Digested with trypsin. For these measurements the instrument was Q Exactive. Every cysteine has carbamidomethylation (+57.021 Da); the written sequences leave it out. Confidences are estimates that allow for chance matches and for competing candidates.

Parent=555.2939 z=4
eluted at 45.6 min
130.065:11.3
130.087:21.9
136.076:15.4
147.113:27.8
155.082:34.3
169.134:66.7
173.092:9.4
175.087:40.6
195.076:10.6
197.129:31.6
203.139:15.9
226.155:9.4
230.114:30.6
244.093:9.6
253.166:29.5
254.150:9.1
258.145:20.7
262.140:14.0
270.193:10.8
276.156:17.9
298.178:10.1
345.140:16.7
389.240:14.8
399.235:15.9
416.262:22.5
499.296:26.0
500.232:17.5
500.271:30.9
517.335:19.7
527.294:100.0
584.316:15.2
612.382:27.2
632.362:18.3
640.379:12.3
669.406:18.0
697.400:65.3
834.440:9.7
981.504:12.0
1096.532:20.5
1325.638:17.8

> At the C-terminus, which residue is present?
Lysine [K].

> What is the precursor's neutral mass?
Mass (neutral) 2217.146 Da, computed as (m/z − 1.00728) × 4.

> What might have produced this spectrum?
LREQLGPVTQDFW[Oxidation]DKLEK
Confidence in the match: 90%
Alternatives: none

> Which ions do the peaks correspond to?
y1-NH3 = 130.09, y1 = 147.11, int(GP) = 155.08, int(PV-CO) = 169.13, int(PV) = 197.13, int(TQ) = 230.11, int(QD) = 244.09, b2-NH3 = 253.17, int(GPV) = 254.15, y2-H2O = 258.15, b2 = 270.19, y2 = 276.16, int(PVT) = 298.18, int(TQD) = 345.14, y3 = 389.24, b3 = 399.24, a4 = 499.30, y4 = 517.34, b4 = 527.29, a5 = 612.38, y5 = 632.36, b5 = 640.38, a6 = 669.41, b6 = 697.40, y6 = 834.44, y7 = 981.50, y8 = 1096.53, y10 = 1325.64

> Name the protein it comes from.
Apolipoprotein A-I (APOA1, A0A9L0RR06), residues 83 to 100.